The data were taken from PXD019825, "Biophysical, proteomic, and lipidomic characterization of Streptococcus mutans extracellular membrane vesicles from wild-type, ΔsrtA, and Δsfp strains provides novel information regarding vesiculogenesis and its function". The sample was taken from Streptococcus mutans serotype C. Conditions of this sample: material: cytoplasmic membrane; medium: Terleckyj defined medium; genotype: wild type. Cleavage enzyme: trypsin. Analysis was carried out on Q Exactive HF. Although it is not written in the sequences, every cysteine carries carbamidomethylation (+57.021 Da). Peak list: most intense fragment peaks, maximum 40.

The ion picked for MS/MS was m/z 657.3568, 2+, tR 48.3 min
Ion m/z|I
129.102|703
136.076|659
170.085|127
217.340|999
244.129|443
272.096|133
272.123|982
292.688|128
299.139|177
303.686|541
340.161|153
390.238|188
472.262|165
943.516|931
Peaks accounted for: y4 = 390.238, y9 = 943.516, y9++ = 472.262, b3 +DGV = 272.123, y1-H2O = 129.102, a3 = 244.129, internal-PNQ = 340.161
Candidate sequences: {"DGVVPNQTISVGK": "very likely"}
Modified residues: none
Chemical formula: C56H96N16O20
Error: +0.3 ppm
Source protein: Regulatory protein MsrR (IGS65_004160, A0AAX1K4H7)
Protein positions: 328-340
Order taken from the database: D1-V3, P5-I9, S10-K13